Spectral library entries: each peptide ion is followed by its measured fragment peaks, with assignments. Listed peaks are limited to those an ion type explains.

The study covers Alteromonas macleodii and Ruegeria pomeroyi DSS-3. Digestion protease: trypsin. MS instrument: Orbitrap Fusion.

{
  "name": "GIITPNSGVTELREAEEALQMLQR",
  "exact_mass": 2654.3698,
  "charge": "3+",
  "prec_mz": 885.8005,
  "MZ": [171.11, 175.12, 284.20, 294.18, 312.19, 367.23, 385.24, 547.30, 675.36, 791.40, 793.93, 859.47, 908.97, 909.47, 987.01, 1030.52, 1087.55, 1127.56, 1136.07, 1186.60, 1187.10],
  "y": [22, 16, 22, 6, 5, 3, 18, 6, 6, 8, 10, 6, 10, 14, 18, 16, 17, 13, 100, 29, 47],
  "ann": ["b2", "y1", "b3", "internal ITP-H2O", "internal ITP", "b4-H2O", "b4", "y4", "y5", "y21+++", "y13++", "y7", "y15++", "y15++ 13C", "y17++", "y18++", "y19++", "y20-NH3++", "y20++", "y21++", "y21++ 13C"]
}
Assignment confidence: very high

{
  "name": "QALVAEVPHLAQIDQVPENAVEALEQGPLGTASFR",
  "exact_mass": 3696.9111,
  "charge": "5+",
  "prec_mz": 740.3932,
  "MZ": [172.11, 175.12, 200.10, 268.17, 296.16, 300.16, 313.19, 341.14, 395.23, 409.22, 412.18, 424.73, 480.26, 508.27, 511.25, 547.30, 581.30, 595.31, 620.35, 629.35, 638.33, 640.29, 734.40, 751.40, 798.43, 807.43, 848.46, 905.48, 1016.51, 1033.54, 1162.59, 1163.59, 1203.61, 1346.71, 1475.74],
  "y": [17, 58, 32, 16, 23, 10, 57, 47, 25, 23, 47, 28, 20, 10, 25, 17, 28, 52, 28, 19, 89, 22, 20, 26, 31, 24, 98, 100, 18, 42, 25, 26, 16, 15, 25],
  "ann": ["a2", "y1", "b2", "internal GPL", "b3-NH3", "internal VAE", "b3", "internal PEN", "b4-NH3", "y3", "internal PENA", "y8++", "y4", "y10-H2O++", "internal PENAV", "internal PHLAQ", "y5", "b6-NH3", "b12-H2O++", "b12++", "y6", "internal PENAVE", "b14-H2O++", "y7", "b15-H2O++", "b15++", "y8", "y9", "y10-NH3", "y10", "y11", "y11 13C", "b23-NH3++", "y13", "y14"]
}
Assignment confidence: high

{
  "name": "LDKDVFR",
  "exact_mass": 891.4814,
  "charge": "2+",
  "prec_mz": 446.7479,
  "MZ": [157.11, 158.09, 175.12, 187.11, 201.12, 215.10, 219.15, 229.12, 244.13, 247.14, 305.16, 322.19, 324.18, 332.69, 339.20, 343.20, 359.16, 381.20, 381.70, 390.21, 404.23, 421.26, 437.74, 454.23, 458.22, 472.24, 490.27, 519.26, 536.28, 647.35, 664.38, 761.39, 779.40],
  "y": [2, 8, 39, 3, 16, 3, 2, 9, 13, 2, 12, 16, 18, 21, 1, 1, 7, 5, 5, 21, 2, 59, 3, 2, 3, 4, 1, 5, 100, 5, 47, 5, 51],
  "ann": ["y1-H2O", "y1-NH3", "y1", "internal DV-CO", "a2", "internal DV", "internal VF-CO", "b2", "internal DK", "internal VF", "y2-NH3", "y2", "y5-NH3++", "y5++", "b3-H2O", "internal KDV", "internal DKD", "y6-H2O++", "y6-NH3++", "y6++", "y3-NH3", "y3", "prec-H2O++", "b4-H2O", "internal DKDV", "b4", "internal KDVF", "y4-NH3", "y4", "y5-NH3", "y5", "y6-H2O", "y6"]
}
Assignment confidence: very high

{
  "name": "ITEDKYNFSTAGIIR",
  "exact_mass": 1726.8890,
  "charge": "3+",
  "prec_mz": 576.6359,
  "MZ": [175.12, 187.14, 197.13, 215.14, 242.15, 271.18, 288.20, 346.12, 401.28, 458.31, 529.35, 612.38, 630.39, 635.35, 692.86, 717.42, 748.38, 748.87, 757.39, 799.40, 807.91, 978.54, 1141.60],
  "y": [74, 78, 20, 50, 19, 22, 18, 14, 11, 79, 80, 21, 86, 17, 11, 100, 13, 14, 26, 13, 24, 67, 66],
  "ann": ["y1", "a2", "b2-H2O", "b2", "internal AGI", "y2-NH3", "y2", "internal TED", "y3", "y4", "y5", "y6-H2O", "y6", "y11++", "y12++", "y7", "y13-H2O++", "y13-NH3++", "y13++", "y14-NH3++", "y14++", "y9", "y10"]
}
Assignment confidence: very high

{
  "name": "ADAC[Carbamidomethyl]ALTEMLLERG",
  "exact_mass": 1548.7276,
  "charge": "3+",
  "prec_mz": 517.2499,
  "MZ": [157.13, 159.08, 181.10, 185.13, 187.07, 187.14, 197.13, 199.18, 203.10, 204.08, 213.09, 215.11, 215.14, 217.14, 227.18, 231.10, 232.08, 232.14, 243.13, 245.13, 258.11, 261.09, 303.11, 344.15, 345.16, 347.10, 361.18, 362.14, 418.14, 457.24, 474.27, 489.18, 587.35, 602.26, 685.29, 718.39, 814.33, 832.35, 847.43, 948.48],
  "y": [6, 11, 2, 7, 15, 3, 5, 8, 2, 5, 5, 7, 10, 11, 2, 7, 13, 17, 4, 5, 5, 2, 12, 3, 5, 3, 39, 2, 11, 2, 100, 10, 66, 2, 5, 37, 7, 3, 14, 12],
  "ann": ["internal AL-CO", "a2", "y3++", "internal AL", "b2", "internal LT-CO", "internal LT-H2O", "internal LL-CO", "internal TE-CO", "internal AC[Carbamidomethyl]-CO", "internal TE-H2O", "y2-NH3", "internal LT", "internal ML-CO", "internal LL", "internal TE", "internal AC[Carbamidomethyl]", "y2", "internal LE", "internal ML", "b3", "internal EM", "internal AC[Carbamidomethyl]A", "y3-NH3", "internal C[Carbamidomethyl]AL", "internal DAC[Carbamidomethyl]", "y3", "internal TEM", "b4", "y4-NH3", "y4", "b5", "y5", "b6", "b7-H2O", "y6", "b8-H2O", "b8", "y7", "y8"]
}
Assignment confidence: very high

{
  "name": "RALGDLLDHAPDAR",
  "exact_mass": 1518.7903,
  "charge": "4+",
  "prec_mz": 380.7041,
  "MZ": [157.11, 158.09, 169.10, 173.06, 175.12, 181.11, 200.15, 209.10, 211.12, 213.09, 225.10, 228.15, 229.13, 229.62, 246.16, 253.09, 284.12, 286.14, 306.16, 313.23, 324.13, 333.67, 341.23, 344.16, 361.18, 366.18, 370.26, 391.18, 398.25, 421.18, 437.21, 438.72, 441.21, 447.72, 458.24, 496.25, 504.27, 513.28, 529.27, 571.31, 608.35, 626.36, 666.33, 781.35],
  "y": [5, 6, 4, 3, 18, 6, 10, 15, 6, 3, 7, 26, 4, 2, 100, 31, 3, 2, 3, 12, 10, 17, 18, 2, 4, 15, 6, 11, 22, 4, 6, 3, 3, 9, 34, 5, 3, 78, 29, 2, 4, 7, 9, 6],
  "ann": ["y1-H2O", "y1-NH3", "internal AP", "internal GD", "y1", "internal HA-CO", "a2", "internal HA", "b2-NH3", "internal PD", "internal DH-CO", "b2", "y2-NH3", "y4++", "y2", "internal DH", "internal APD", "internal LGD", "internal HAP", "a3", "internal DHA", "y6++", "b3", "y3-NH3", "y3", "internal LDH", "a4", "y7++", "b4", "internal DHAP", "internal LDHA", "y8-H2O++", "y4-NH3", "y8++", "y4", "b5-NH3", "y9++", "b5", "y5", "b11-H2O++", "b6-H2O", "b6", "y6", "y7"]
}
Assignment confidence: very high